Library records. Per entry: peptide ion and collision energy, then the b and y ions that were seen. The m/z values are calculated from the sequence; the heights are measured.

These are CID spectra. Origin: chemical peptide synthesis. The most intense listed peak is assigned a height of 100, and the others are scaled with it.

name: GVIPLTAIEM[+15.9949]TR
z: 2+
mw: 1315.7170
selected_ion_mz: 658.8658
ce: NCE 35
mz: [270.181, 423.202, 480.318, 524.279, 552.245, 581.366, 630.355, 665.329, 736.366, 765.487, 837.413, 894.529, 950.498, 1047.550]
intensity: [3, 2, 1, 100, 5, 18, 2, 4, 6, 3, 7, 2, 1, 31]
label: ["b3", "y3", "b5", "y9^2", "y4", "b6", "y11^2", "y5", "y6", "b8", "y7", "b9", "y8", "y9"]

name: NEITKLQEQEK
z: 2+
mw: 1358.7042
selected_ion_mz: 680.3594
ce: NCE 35
mz: [244.093, 276.155, 357.177, 387.703, 404.214, 451.751, 458.225, 478.756, 502.275, 533.257, 542.785, 558.817, 586.320, 607.307, 623.338, 661.315, 699.404, 774.399, 827.462, 902.494, 956.505, 1003.542, 1084.563, 1116.626, 1213.606]
intensity: [25, 4, 23, 13, 14, 7, 23, 4, 11, 24, 3, 56, 10, 6, 18, 44, 17, 90, 15, 51, 25, 100, 8, 17, 17]
label: ["b2", "y2", "b3", "y6^2", "y3", "y7^2", "b4", "b8^2", "y8^2", "y4", "b9^2", "y9^2", "b5", "b10^2", "y10^2", "y5", "b6", "y6", "b7", "y7", "b8", "y8", "b9", "y9", "b10"]

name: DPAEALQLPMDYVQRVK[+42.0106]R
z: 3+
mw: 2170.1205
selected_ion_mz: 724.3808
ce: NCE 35
mz: [213.087, 284.124, 413.167, 414.264, 444.293, 484.204, 495.796, 553.309, 597.288, 618.830, 667.356, 787.927, 827.521, 838.430, 844.469, 879.988, 913.959, 935.483, 944.509, 980.028, 990.584]
intensity: [2, 9, 17, 4, 1, 23, 20, 2, 32, 2, 40, 77, 3, 20, 36, 100, 1, 2, 48, 22, 2]
label: ["b2", "b3", "b4", "y6^2", "y3", "b5", "y7^2", "y8^2", "b6", "y9^2", "y10^2", "y12^2", "y6", "b8", "y13^2", "y14^2", "b16^2", "b9", "y15^2", "y16^2", "y7"]

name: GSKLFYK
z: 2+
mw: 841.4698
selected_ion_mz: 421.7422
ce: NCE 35
mz: [145.061, 147.113, 273.156, 310.176, 348.689, 349.715, 386.240, 393.231, 457.245, 533.308, 570.329, 696.372, 698.424]
intensity: [5, 33, 8, 33, 2, 63, 29, 41, 50, 21, 100, 58, 25]
label: ["b2", "y1", "b3", "y2", "b6^2", "y5^2", "b4", "y6^2", "y3", "b5", "y4", "b6", "y5"]

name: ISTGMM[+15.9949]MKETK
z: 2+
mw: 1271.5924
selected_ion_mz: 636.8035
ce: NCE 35
mz: [248.160, 359.193, 377.203, 457.711, 486.222, 490.233, 505.298, 513.227, 536.745, 563.751, 580.261, 783.374, 896.404, 914.414, 971.436, 1025.446, 1072.484, 1126.494, 1159.516]
intensity: [28, 11, 6, 3, 11, 6, 22, 6, 100, 6, 75, 25, 6, 8, 22, 47, 19, 14, 6]
label: ["y2", "b4", "y3", "y7^2", "y8^2", "b5", "y4", "b9^2", "y9^2", "b10^2", "y10^2", "y6", "b8", "y7", "y8", "b9", "y9", "b10", "y10"]

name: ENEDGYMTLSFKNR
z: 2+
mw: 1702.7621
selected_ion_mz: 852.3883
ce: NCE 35
mz: [289.162, 417.257, 433.248, 488.162, 498.768, 545.184, 564.325, 580.300, 608.811, 651.357, 666.324, 708.247, 730.846, 764.441, 765.332, 787.867, 839.288, 865.489, 940.335, 996.530, 1053.419, 1140.451, 1159.593, 1216.614, 1331.641, 1415.615, 1460.684, 1529.658]
intensity: [9, 14, 1, 5, 3, 2, 29, 4, 100, 94, 29, 8, 30, 47, 23, 17, 5, 74, 3, 77, 4, 3, 15, 54, 11, 1, 4, 2]
label: ["y2", "y3", "y7^2", "b4", "y8^2", "b5", "y4", "y9^2", "y10^2", "y5", "y11^2", "b6", "y12^2", "y6", "b13^2", "y13^2", "b7", "y7", "b8", "y8", "b9", "b10", "y9", "y10", "y11", "b12", "y12", "b13"]

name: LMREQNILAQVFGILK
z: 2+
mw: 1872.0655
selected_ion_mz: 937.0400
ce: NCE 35
mz: [373.281, 401.233, 430.302, 494.813, 499.776, 530.276, 535.295, 551.355, 577.371, 599.324, 608.377, 648.858, 658.334, 672.406, 676.439, 722.392, 736.927, 750.903, 772.377, 804.498, 807.445, 814.978, 863.987, 875.535, 880.498, 885.461, 988.619, 998.545, 1069.582, 1101.703, 1197.641, 1215.746, 1296.709, 1343.805, 1443.778, 1472.847, 1500.799, 1613.883, 1628.948, 1726.967]
intensity: [9, 8, 31, 5, 8, 9, 11, 3, 56, 27, 1, 31, 30, 9, 43, 8, 10, 55, 51, 30, 19, 14, 12, 51, 15, 68, 43, 78, 72, 14, 79, 11, 100, 7, 58, 12, 38, 81, 2, 31]
label: ["y3", "b3", "y4", "y9^2", "b8^2", "b4", "b9^2", "y10^2", "y5", "b10^2", "y11^2", "b11^2", "b5", "y12^2", "y6", "b12^2", "y13^2", "b13^2", "b6", "y7", "b14^2", "y14^2", "b15^2", "y8", "y15^2", "b7", "y9", "b8", "b9", "y10", "b10", "y11", "b11", "y12", "b12", "y13", "b13", "b14", "y14", "b15"]